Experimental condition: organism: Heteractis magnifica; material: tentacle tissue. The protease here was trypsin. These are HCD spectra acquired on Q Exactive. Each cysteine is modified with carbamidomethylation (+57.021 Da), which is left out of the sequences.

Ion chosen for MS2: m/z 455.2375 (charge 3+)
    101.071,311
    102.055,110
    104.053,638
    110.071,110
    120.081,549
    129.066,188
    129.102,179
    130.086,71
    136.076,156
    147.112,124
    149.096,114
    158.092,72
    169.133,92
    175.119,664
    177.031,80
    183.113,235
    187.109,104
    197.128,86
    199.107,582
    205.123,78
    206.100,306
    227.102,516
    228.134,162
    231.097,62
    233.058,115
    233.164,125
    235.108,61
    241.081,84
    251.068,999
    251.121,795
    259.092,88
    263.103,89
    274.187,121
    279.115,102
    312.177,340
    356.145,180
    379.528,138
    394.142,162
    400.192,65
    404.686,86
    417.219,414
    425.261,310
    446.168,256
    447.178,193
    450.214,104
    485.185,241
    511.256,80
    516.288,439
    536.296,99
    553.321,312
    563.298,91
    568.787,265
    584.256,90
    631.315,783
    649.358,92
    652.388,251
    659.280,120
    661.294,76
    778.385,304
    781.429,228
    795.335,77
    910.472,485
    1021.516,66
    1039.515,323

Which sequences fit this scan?
GAVPEEEVQIHR
Match confidence: 99%

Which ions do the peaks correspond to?
a2 101.071, Imm-E 102.055, Imm-H 110.071, b2 129.066, y1-NH3 158.092, y1 175.119, b3 228.134, y2 312.177, int PEE 356.145, y9+++ 379.528, y3 425.261, int PEEE 485.185, y8-H2O++ 511.256, y4-NH3 536.296, y4 553.321, y9++ 568.787, int PEEEV 584.256, y5 652.388, y6 781.429, y7 910.472, y8 1039.515